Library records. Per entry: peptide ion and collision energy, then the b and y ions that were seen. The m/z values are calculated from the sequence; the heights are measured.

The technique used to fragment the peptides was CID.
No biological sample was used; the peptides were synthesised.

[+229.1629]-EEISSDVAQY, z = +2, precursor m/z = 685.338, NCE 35
310.140, 7 "y2"
359.213, 1 "b1"
381.177, 7 "y3"
480.245, 28 "y4"
488.255, 22 "b2"
595.272, 100 "y5"
601.339, 10 "b3"
769.336, 4 "y7"
775.404, 3 "b5"
890.430, 14 "b6"
989.499, 37 "b7"
1060.536, 27 "b8"
1188.595, 2 "b9"

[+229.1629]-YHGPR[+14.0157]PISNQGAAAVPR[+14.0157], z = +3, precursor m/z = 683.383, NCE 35
228.650, 2 "y4++"
265.650, 2 "b2++"
286.187, 17 "y2"
294.161, 2 "b3++"
328.198, 3 "y7++"
342.687, 1 "b4++"
385.256, 8 "y3"
392.227, 6 "y8++"
393.234, 17 "b1"
427.745, 19 "b5++"
449.249, 10 "y9++"
456.293, 4 "y4"
476.272, 3 "b6++"
527.330, 28 "y5"
530.292, 25 "b2"
532.814, 14 "b7++"
549.307, 25 "y11++"
576.330, 23 "b8++"
587.314, 34 "b3"
598.367, 56 "y6"
633.351, 49 "b9++"
655.389, 100 "y7"
682.891, 6 "y13++"
697.381, 4 "b10++"
725.891, 4 "b11++"
731.418, 26 "y14++"
759.929, 33 "y15++"
761.410, 39 "b12++"
783.447, 4 "y8"
796.928, 31 "b13++"
828.458, 79 "y16++"
832.447, 80 "b14++"
881.981, 62 "b15++"
897.490, 14 "y9"
930.508, 35 "b16++"
951.536, 9 "b6"
984.522, 14 "y10"
1064.620, 7 "b7"
1097.606, 2 "y11"
1151.652, 2 "b8"
1194.659, 17 "y12"

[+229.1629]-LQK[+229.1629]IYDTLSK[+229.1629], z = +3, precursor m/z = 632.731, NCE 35
288.700, 1 "y3++"
343.254, 7 "b1"
376.276, 13 "y1"
414.789, 10 "b3++"
463.308, 15 "y2"
471.313, 21 "b2"
552.863, 18 "b5++"
576.392, 10 "y3"
610.376, 100 "b6++"
660.900, 10 "b7++"
677.440, 49 "y4"
713.440, 6 "y8++"
717.442, 9 "b8++"
760.958, 7 "b9++"
777.469, 13 "y9++"
792.466, 11 "y5"
828.571, 1 "b3"
955.530, 8 "y6"
1068.614, 1 "y7"
1219.745, 1 "b6"

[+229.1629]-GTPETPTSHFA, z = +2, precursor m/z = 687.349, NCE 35
237.123, 2 "y2"
287.192, 1 "b1"
374.182, 8 "y3"
388.239, 6 "b2"
461.214, 3 "y4"
562.262, 4 "y5"
569.291, 58 "b9++"
614.335, 20 "b4"
642.825, 100 "b10++"
659.315, 42 "y6"
715.382, 30 "b5"
760.362, 9 "y7"
913.483, 14 "b7"
986.458, 5 "y9"
1000.515, 29 "b8"
1137.574, 3 "b9"

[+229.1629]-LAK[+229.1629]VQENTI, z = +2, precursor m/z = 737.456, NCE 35
343.254, 16 "b1"
414.291, 7 "b2"
435.812, 15 "b4++"
499.842, 23 "b5++"
564.363, 57 "b6++"
604.294, 3 "y5"
621.385, 59 "b7++"
671.908, 100 "b8++"
703.362, 1 "y6"
771.549, 12 "b3"
870.618, 13 "b4"
998.676, 9 "b5"
1060.620, 8 "y7"
1127.719, 6 "b6"
1131.657, 18 "y8"
1241.762, 1 "b7"

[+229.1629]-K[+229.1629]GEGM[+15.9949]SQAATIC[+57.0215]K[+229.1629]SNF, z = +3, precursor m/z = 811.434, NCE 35
387.250, 14 "b3++"
415.760, 6 "b4++"
442.729, 6 "y5++"
489.278, 3 "b5++"
532.794, 8 "b6++"
549.794, 3 "y7++"
587.428, 11 "b1"
596.823, 28 "b7++"
620.831, 3 "y9++"
632.342, 67 "b8++"
644.450, 3 "b2"
667.861, 94 "b9++"
718.384, 100 "b10++"
724.419, 25 "y4"
728.377, 14 "y11++"
773.492, 8 "b3"
774.926, 64 "b11++"
801.895, 3 "y12++"
830.514, 3 "b4"
854.942, 17 "b12++"
884.450, 97 "y5"
977.549, 6 "b5"
997.534, 36 "y6"
1033.571, 3 "b13++"
1064.581, 3 "b6"
1077.087, 3 "b14++"
1098.582, 67 "y7"
1169.619, 31 "y8"
1192.640, 3 "b7"
1240.656, 22 "y9"
1334.714, 6 "b9"
1368.714, 3 "y10"

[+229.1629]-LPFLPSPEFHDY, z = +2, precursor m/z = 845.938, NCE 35
343.254, 24 "b1"
434.167, 15 "y3"
581.235, 12 "y4"
587.375, 15 "b3"
626.288, 8 "y10++"
674.814, 2 "y11++"
697.887, 36 "b10++"
700.460, 63 "b4"
710.278, 2 "y5"
755.401, 100 "b11++"
797.512, 3 "b5"
807.331, 28 "y6"
884.544, 35 "b6"
894.363, 3 "y7"
991.416, 38 "y8"
1104.500, 8 "y9"
1110.640, 42 "b8"
1257.708, 61 "b9"
1348.621, 52 "y11"

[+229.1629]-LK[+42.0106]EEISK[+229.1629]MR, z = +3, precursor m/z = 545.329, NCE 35
175.119, 5 "y1"
306.159, 2 "y2"
321.705, 1 "b3++"
332.212, 1 "y3++"
343.254, 8 "b1"
375.728, 8 "y4++"
386.226, 2 "b4++"
432.270, 100 "y5++"
486.284, 2 "b6++"
496.792, 35 "y6++"
513.360, 18 "b2"
561.313, 3 "y7++"
642.402, 31 "b3"
646.366, 28 "y8++"
663.417, 1 "y3"
664.913, 22 "b7++"
730.433, 33 "b8++"
750.449, 4 "y4"
771.445, 46 "b4"
863.533, 2 "y5"
884.529, 4 "b5"
971.561, 1 "b6"
992.576, 1 "y6"
1121.619, 1 "y7"

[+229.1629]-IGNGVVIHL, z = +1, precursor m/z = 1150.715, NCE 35
514.319, 4 "b3"
571.340, 10 "b4"
670.409, 37 "b5"
751.446, 3 "y7"
769.477, 72 "b6"
808.468, 15 "y8"
882.561, 100 "b7"
1019.620, 59 "b8"

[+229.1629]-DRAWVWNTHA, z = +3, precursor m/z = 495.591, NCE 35
227.114, 5 "y2"
251.153, 2 "b2++"
328.162, 2 "y3"
345.197, 3 "b1"
379.711, 1 "b4++"
429.245, 3 "b5++"
442.204, 12 "y4"
457.219, 87 "y7++"
522.285, 4 "b6++"
570.789, 3 "y9++"
579.306, 18 "b7++"
628.284, 4 "y5"
629.830, 100 "b8++"
698.360, 2 "b9++"

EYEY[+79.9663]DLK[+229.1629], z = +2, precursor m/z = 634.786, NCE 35
376.276, 100 "y1"
422.156, 1 "b3"
489.360, 55 "y2"
570.265, 2 "y6++"
604.387, 25 "y3"
665.185, 2 "b4"
780.212, 2 "b5"
847.416, 24 "y4"
893.296, 8 "b6"
976.459, 3 "y5"